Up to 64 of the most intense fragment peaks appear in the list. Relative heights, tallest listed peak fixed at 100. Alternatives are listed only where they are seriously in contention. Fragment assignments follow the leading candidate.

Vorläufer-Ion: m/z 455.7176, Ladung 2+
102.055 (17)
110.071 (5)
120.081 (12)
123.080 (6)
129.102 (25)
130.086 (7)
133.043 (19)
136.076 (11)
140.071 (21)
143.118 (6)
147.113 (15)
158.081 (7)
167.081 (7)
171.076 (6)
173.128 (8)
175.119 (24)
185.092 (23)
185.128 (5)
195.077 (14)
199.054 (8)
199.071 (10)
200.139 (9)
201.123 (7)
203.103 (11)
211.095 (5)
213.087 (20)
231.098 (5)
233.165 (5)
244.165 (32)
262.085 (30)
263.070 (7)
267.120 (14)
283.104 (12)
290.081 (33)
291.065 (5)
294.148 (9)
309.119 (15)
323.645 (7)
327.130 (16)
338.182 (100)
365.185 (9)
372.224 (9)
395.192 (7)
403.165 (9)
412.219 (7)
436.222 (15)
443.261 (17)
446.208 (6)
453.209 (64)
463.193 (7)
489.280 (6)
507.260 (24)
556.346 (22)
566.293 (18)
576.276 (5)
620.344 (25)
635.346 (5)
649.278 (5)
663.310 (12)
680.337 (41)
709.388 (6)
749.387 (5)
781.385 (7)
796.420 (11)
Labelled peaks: y1 +R (175.12), y2 +Y (338.18), y3 +D (453.21), y4 +I (566.29), y5 +N (680.34), y6 +T (781.39), b2 +ET (231.10), y5-NH3 (663.31), b2-H2O (213.09), b3-H2O (327.13), a1 (102.06), a2 (203.10), Imm-Y (136.08)
Interpretation: ETNIDYR
Reliability: 0.99
Close rivals: -
Modified residues: none; Chemical formula: C38H59N11O15; Precursor error: +1.6 ppm; Neutral mass: 909.421 Da; Stretches of unproven order: none
Another precursor seems to contribute: C[Carbamidomethyl]ELAAAM[Oxidation]K [z=2] - y1 (147.11), b2 (290.08), y2 (294.15), y3 (365.19), b3 (403.17), y4 (436.22), y5 (507.26), y6 (620.34), y7 (749.39)

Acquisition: The digestion used trypsin. MS/MS on Orbitrap Exploris 480, fragmentation by HCD.